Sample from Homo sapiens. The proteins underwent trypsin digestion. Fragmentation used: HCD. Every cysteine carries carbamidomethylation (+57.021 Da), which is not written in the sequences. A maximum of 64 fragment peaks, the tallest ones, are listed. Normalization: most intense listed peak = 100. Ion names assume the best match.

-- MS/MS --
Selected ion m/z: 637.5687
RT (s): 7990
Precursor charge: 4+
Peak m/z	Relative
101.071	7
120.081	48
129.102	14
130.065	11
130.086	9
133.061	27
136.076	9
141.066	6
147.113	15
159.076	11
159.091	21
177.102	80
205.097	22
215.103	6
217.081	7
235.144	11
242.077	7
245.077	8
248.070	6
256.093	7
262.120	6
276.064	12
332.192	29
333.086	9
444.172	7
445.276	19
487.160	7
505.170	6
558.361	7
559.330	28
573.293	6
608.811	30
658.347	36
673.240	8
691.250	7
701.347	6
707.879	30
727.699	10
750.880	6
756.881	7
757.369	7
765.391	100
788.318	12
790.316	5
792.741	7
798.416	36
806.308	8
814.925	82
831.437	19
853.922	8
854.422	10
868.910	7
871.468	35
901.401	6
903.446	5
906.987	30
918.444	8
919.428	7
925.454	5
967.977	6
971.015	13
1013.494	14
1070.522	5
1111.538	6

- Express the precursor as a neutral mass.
  Computed: 2546.246 Da. Method: (m/z − 1.00728) × 4.

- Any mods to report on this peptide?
  None to report.

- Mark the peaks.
  - y1, 147.11
- y4, 559.33
- y9++, 573.29
- y10++, 608.81
- y11++, 658.35
- y12++, 707.88
- y13++, 765.39
- y14++, 814.93
- y15++, 871.47
- y16++, 906.99
- y17++, 971.02
- b2, 205.10
- b3, 262.12
- y1-H2O, 129.10
- y1-NH3, 130.09
- y13-NH3++, 756.88
- b8-H2O, 788.32
- b9-H2O, 901.40
- a2, 177.10
- int(GT-H2O), 141.07
- int(GT), 159.08
- int(VD), 215.10
- int(TD), 217.08
- int(DE), 245.08
- int(DEQA), 444.17
- Imm-Q, 101.07
- Imm-F, 120.08

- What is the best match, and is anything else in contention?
  GFGTDEQAIVDVVANRSNDQRQK, near certain

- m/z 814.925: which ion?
  m/z 814.925 = y14++; the last 14 residues (VDVVANRSNDQRQK), charge 2+.

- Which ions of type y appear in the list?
  y1, y4, y9, y10, y11, y12, y13, y14, y15, y16 and y17.

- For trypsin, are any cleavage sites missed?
  Total missed: 2 (after R16 and R21).